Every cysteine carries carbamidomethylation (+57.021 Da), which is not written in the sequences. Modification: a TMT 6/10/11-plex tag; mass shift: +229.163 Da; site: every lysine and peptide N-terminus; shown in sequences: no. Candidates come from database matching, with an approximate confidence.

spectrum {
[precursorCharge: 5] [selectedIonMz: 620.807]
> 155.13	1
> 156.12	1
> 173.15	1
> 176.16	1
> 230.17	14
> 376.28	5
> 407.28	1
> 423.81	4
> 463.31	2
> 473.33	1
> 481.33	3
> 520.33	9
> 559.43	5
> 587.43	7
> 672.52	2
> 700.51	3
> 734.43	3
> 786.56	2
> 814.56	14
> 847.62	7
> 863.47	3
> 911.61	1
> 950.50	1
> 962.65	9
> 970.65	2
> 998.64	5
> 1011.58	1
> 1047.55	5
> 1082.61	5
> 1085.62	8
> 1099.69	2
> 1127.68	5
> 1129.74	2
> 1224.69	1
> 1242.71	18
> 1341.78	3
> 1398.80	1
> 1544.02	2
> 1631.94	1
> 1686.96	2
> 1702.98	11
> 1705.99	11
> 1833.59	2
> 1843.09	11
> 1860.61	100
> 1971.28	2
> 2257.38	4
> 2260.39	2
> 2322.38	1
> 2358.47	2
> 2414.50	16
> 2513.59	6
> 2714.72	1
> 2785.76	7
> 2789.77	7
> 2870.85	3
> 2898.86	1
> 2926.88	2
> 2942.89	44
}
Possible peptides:
#1 KPTAIKTEGKPAEVKK - 0.90
Modifications: only the fixed ones
Chemical formula: C125[13C]24H257N27[15N]6O35
Theoretical neutral mass: 3098.9972 Da
Explained intensity: 12%
Bonds covered: 5 of 15
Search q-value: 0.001
Observed mass: 3098.999 Da
Stretches of unproven order: P2-E8, G9-K10, P11-A12, E13-K15
Matched peaks: y1 (376.28), y4++ (481.33), y6 (1129.74), y8 (1544.02), y15 (2513.59), b1 (587.43), b10 (1971.28), a1 (559.43), cleaved tag (230.17)

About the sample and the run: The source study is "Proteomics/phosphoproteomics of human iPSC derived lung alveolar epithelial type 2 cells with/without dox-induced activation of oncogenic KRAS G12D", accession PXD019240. Taxon: Homo sapiens. Recorded for this sample: strain: iPSC line with NKX2-1 GFP and SFTPC tdTomato reporters; material: iPSC-derived alveolar epithelial type 2 cells; genotype: doxycycline-inducible KRAS G12D in AAVS1; extract: whole proteome; tmt mix: doxycycline vs vehicle. Proteins were subjected to digestion with trypsin. Instrument of acquisition: Q Exactive HF-X. Where isotope peaks gave a fragment's charge, it was converted to its singly charged m/z.